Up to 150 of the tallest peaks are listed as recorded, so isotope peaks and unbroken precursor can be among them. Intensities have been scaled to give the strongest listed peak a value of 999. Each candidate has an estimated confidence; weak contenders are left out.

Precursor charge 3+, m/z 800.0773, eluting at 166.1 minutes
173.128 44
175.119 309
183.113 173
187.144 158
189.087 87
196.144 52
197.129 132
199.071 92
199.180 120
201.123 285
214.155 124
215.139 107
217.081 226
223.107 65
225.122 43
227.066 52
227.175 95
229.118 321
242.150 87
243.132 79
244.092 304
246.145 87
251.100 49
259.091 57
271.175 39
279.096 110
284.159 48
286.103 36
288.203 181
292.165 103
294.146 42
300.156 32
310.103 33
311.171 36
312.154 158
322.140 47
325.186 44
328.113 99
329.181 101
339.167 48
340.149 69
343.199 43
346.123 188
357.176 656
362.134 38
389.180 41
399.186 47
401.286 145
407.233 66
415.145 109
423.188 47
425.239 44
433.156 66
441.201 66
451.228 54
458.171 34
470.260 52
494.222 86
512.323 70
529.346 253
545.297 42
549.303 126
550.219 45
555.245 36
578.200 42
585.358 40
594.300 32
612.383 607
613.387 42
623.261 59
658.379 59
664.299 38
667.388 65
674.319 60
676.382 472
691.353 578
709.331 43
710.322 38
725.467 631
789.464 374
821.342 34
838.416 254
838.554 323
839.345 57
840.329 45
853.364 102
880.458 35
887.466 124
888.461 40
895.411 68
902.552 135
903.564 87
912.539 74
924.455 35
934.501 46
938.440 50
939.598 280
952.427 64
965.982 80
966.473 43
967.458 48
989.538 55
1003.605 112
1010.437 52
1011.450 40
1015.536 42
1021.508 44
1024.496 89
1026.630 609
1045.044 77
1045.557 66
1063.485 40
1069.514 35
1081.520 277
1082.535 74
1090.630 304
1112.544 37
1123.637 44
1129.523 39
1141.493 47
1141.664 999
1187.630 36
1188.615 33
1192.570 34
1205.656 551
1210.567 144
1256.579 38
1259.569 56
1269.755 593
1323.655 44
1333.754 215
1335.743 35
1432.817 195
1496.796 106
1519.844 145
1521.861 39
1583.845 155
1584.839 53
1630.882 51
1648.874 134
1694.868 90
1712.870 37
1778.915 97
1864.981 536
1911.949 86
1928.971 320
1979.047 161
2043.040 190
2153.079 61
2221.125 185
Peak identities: 175.119 (y1), 201.123 (a2), 229.118 (b2), 271.175 (y2-NH3), 288.203 (y2), 328.113 (int SEE-H2O), 329.181 (a3), 339.167 (b3-H2O), 340.149 (b3-NH3), 346.123 (int SEE), 357.176 (b3), 401.286 (y3), 433.156 (int SEES), 470.260 (b4), 494.222 (int SYKD), 512.323 (y4-NH3), 529.346 (y4), 612.383 (y5-CH4SO), 613.387 (y5-CH4SO iso1), 658.379 (y11-H2O²⁺), 676.382 (y5), 725.467 (y6-CH4SO), 789.464 (y6), 838.554 (y7-CH4SO), 902.552 (y7), 939.598 (y8-CH4SO), 1003.605 (y8), 1026.630 (y9-CH4SO), 1090.630 (y9), 1141.664 (y10-CH4SO), 1205.656 (y10), 1269.755 (y11-CH4SO), 1333.754 (y11), 1432.817 (y12-CH4SO), 1519.844 (y13-CH4SO), 1583.845 (y13), 1584.839 (y13 iso1), 1694.868 (y14-H2O), 1911.949 (y16-NH3), 1928.971 (y16), 2153.079 (y18-NH3), 2221.125 (y19-CH4SO)
Sequences that fit:
#1 LDQLSEESYKDSTLIM[Oxidation]QLLR - 99%
Elemental formula: C103H172N26O37S
Calculated mass: 2397.2097 Da
Precursor error: +0.1 ppm
Bond coverage: 15 of 19
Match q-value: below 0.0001
Neutral mass: 2397.210 Da

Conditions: Material from Schistosoma mansoni was analysed. Recorded for this sample: material: male posterior third (back end); time: adult, 45 days after mouse infection; sex: male. Digestion: trypsin.